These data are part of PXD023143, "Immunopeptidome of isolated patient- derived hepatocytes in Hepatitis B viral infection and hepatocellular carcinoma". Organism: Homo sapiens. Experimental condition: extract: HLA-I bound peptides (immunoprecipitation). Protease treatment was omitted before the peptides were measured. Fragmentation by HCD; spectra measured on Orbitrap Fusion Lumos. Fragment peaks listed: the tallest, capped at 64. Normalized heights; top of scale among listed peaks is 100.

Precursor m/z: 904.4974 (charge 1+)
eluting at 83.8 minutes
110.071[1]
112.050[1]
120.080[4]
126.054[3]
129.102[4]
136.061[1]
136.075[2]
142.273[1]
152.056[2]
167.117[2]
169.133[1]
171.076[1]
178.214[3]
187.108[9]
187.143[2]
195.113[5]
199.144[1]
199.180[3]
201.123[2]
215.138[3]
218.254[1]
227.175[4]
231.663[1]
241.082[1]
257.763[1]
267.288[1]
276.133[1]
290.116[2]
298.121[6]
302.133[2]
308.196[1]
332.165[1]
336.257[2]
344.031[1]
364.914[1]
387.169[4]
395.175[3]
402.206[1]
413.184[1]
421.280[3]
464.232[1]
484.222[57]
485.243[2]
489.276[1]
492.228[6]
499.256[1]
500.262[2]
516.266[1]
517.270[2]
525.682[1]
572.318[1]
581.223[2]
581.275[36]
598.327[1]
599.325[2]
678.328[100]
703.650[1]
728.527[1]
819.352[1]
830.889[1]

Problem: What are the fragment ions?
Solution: 187.108 (y2 +PA) | 290.116 (y3 +C) | 387.169 (y4 +P) | 484.222 (y5 +P) | 581.275 (y6 +P) | 678.328 (y7 +P) | 227.175 (b2 +LL) | 421.280 (b4 +PP) | 199.180 (a2) | 167.117 (internal-PP-CO) | 195.113 (internal-PP) | 298.121 (internal-PPC) | 308.196 (internal-LPP) | 395.175 (internal-PPPC) | 492.228 (internal-PPPPC)

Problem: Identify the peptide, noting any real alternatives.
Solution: LLPPPPCPA (confident, 99%)

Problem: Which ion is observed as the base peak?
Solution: What appears at m/z 678.328 is y7, namely the last 7 residues (PPPPCPA), charge 1+.

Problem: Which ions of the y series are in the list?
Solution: y2, y3, y4, y5, y6 and y7.

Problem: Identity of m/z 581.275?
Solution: m/z 581.275 is y6: the last 6 residues (PPPCPA), charge 1+.

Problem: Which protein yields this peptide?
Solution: Plasma alpha-L-fucosidase (FUCA2, Q9BTY2), residues 20 to 28 (other genes whose proteins hold it: 1).